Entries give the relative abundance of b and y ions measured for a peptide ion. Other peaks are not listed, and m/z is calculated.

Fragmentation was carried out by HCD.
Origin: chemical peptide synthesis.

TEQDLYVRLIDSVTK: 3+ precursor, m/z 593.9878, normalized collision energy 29
[147.113] 629 "y1"
[231.098] 3147 "b2"
[248.160] 1492 "y2"
[347.229] 129 "y3"
[359.156] 208 "b3"
[434.261] 1947 "y4"
[466.282] 431 "y8²⁺"
[474.183] 198 "b4"
[515.816] 895 "y9²⁺"
[549.288] 476 "y5"
[587.267] 29 "b5"
[597.348] 1866 "y10²⁺"
[653.890] 2012 "y11²⁺"
[662.372] 197 "y6"
[711.404] 3479 "y12²⁺"
[775.433] 10000 "y13²⁺"
[839.954] 1414 "y14²⁺"
[931.557] 39 "y8"
[1030.625] 79 "y9"
[1193.689] 44 "y10"
[1306.773] 35 "y11"
[1421.800] 35 "y12"

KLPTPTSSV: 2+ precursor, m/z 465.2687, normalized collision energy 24
[118.086] 9428 "y1"
[205.118] 6480 "y2"
[242.186] 2074 "b2"
[440.287] 3565 "b4"
[490.251] 7996 "y5"
[725.419] 6474 "b7"
[812.451] 10000 "b8"

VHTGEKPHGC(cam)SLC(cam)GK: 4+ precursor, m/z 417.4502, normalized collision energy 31
[147.113] 1577 "y1"
[182.586] 351 "y3²⁺"
[204.134] 3257 "y2"
[237.135] 6763 "b2"
[296.156] 276 "b8³⁺"
[338.182] 1359 "b3"
[364.165] 10000 "y3"
[368.507] 404 "b10³⁺"
[395.204] 307 "b4"
[397.517] 145 "b11³⁺"
[435.212] 233 "b12³⁺"
[443.873] 231 "y12³⁺"
[459.700] 1238 "y8²⁺"
[472.241] 529 "b9²⁺"
[477.249] 1752 "y4"
[477.555] 1052 "y13³⁺"
[508.226] 1682 "y9²⁺"
[523.242] 3352 "y14³⁺"
[524.246] 1090 "b5"
[552.256] 573 "b10²⁺"
[564.281] 2439 "y5"
[572.273] 716 "y10²⁺"
[595.772] 1799 "b11²⁺"
[636.795] 116 "y11²⁺"
[652.314] 373 "b12²⁺"
[665.306] 1177 "y12²⁺"
[715.829] 1242 "y13²⁺"
[724.312] 479 "y6"
[781.333] 1666 "y7"
[918.392] 411 "y8"
[1015.445] 829 "y9"

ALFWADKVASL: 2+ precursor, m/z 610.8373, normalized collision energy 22
[132.102] 1851 "y1"
[185.128] 2927 "b2"
[219.134] 7573 "y2"
[290.171] 1583 "y3"
[332.197] 4109 "b3"
[389.239] 463 "y4"
[445.243] 563 "y8²⁺"
[466.255] 369 "b8²⁺"
[501.774] 933 "b9²⁺"
[517.334] 457 "y5"
[518.276] 1912 "b4"
[518.777] 10000 "y9²⁺"
[545.290] 2352 "b10²⁺"
[575.319] 272 "y10²⁺"
[589.313] 1665 "b5"
[632.361] 3174 "y6"
[703.398] 8252 "y7"
[832.435] 748 "b7"
[889.478] 7285 "y8"
[931.504] 2891 "b8"
[1002.541] 7104 "b9"
[1036.546] 3667 "y9"
[1089.573] 2343 "b10"

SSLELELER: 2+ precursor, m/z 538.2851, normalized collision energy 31
[175.071] 1774 "b2"
[175.119] 1622 "y1"
[288.155] 706 "b3"
[304.162] 743 "y2"
[417.198] 646 "b4"
[417.246] 2026 "y3"
[451.253] 358 "y7²⁺"
[530.282] 117 "b5"
[546.288] 4436 "y4"
[659.372] 9604 "y5"
[788.415] 10000 "y6"
[901.499] 3845 "y7"
[988.531] 404 "y8"